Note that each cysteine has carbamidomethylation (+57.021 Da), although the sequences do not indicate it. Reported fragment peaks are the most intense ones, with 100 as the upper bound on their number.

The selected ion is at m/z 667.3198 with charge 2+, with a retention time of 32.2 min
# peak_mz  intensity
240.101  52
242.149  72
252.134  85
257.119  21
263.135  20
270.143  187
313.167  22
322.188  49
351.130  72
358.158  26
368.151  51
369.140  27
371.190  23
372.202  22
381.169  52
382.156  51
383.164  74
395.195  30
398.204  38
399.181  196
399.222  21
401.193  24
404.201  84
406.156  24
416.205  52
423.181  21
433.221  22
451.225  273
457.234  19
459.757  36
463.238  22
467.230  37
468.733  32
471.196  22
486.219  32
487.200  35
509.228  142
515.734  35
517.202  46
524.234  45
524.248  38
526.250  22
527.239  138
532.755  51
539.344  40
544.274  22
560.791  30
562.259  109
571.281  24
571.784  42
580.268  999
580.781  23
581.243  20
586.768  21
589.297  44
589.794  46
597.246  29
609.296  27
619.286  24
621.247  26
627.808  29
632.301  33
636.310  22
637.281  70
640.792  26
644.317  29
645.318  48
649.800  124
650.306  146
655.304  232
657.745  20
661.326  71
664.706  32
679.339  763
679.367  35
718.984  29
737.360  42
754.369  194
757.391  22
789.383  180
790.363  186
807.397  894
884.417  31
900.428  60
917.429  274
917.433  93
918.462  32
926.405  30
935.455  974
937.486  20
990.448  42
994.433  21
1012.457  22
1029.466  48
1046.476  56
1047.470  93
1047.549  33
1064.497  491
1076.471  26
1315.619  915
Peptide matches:
1. [+27.9949]-QLEQQVEEFR - high, 90%
Modifications: formylation on the N-terminus
Precursor mass error: -4.5 ppm
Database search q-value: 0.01
Protein: Apolipoprotein A-IV (Apoa4, P06728)
Location: 295-304
Taxon: Mus musculus
Annotation: y4 580.268, y7 935.455, y6 807.397, y5 679.339, y8 1064.497, y3 451.225, b5 655.304, b3 399.181, b6 754.369, b2 270.143, y6-NH3 790.363, y6-H2O 789.383, b4-H2O 509.228, b4 527.239, y4-H2O 562.259, y7-H2O 917.433, y8-NH3 1047.470, b2-H2O 252.134, y6^2+ 404.201, a2 242.149, y5-H2O 661.326, y8-H2O 1046.476, b3-H2O 381.169, y8^2+ 532.755, b3-NH3 382.156, y2 322.188, y9^2+ isotope 589.794, y8-NH3^2+ 524.234, y9^2+ 589.297, internal QVEE 486.219, y6-H2O^2+ 395.195, internal VEE 358.158, a3 371.190, y9-NH3^2+ 580.781, b8 1012.457, y3-H2O 433.221, b8-H2O 994.433

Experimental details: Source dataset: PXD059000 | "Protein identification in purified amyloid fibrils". The sample material stems from Mus musculus. Recorded for this sample: health: AL amyloidosis; material: heart; extract: purified amyloid fibrils. Enzyme used for proteolysis: trypsin. Measurements were performed with timsTOF Pro 2 as the instrument.